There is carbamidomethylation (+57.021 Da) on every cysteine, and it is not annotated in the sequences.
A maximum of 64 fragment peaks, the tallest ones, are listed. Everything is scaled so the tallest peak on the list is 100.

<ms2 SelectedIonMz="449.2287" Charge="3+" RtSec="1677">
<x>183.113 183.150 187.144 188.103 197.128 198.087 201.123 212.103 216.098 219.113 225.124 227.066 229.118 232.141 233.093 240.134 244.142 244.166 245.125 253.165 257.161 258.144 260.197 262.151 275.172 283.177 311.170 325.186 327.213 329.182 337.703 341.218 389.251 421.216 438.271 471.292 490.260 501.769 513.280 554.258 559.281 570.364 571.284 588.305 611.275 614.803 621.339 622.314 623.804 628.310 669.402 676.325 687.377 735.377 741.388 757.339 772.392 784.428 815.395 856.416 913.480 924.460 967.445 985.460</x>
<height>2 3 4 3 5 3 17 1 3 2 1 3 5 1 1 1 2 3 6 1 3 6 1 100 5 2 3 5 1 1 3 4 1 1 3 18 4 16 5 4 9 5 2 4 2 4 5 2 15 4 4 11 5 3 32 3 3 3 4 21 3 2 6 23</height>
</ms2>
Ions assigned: 262.151: y2 +SR, 490.260: y4 +LD, 676.325: y6 +GE, 501.769: y9++ +GLR, 559.281: y10++ +D, 623.804: y11++ +E, 229.118: b2 +VE, 856.416: b8, 244.142: y2-H2O, 245.125: y2-NH3, 815.395: y7-NH3, 614.803: y11-H2O++, 201.123: a2, 327.213: int GLR
Peptide: VEDGLRGELDSR
Conf.: near certain
Modified residues: none
Chemical formula: C54H92N18O22
Calculated monoisotopic mass: 1344.6634 Da
Precursor mass error: +0.7 ppm
Backbone bonds with an ion: 6 of 11
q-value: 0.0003
Species: Leishmania mexicana

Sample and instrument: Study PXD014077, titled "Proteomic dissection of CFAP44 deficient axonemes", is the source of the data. The biological material was derived from Leishmania mexicana MHOM/GT/2001/U1103. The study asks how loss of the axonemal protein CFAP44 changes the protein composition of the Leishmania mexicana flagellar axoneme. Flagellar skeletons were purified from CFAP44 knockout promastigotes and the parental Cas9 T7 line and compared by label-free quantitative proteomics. Conditions of this sample: strain: MHOM/GT/2001/U1103 Cas9 T7; material: flagellar skeletons (axonemes) of promastigotes; genotype: parental (Cas9 T7); extract: detergent- and salt-insoluble flagellar skeleton fraction. For digestion, trypsin was used. Recorded with HCD fragmentation (instrument: Q Exactive).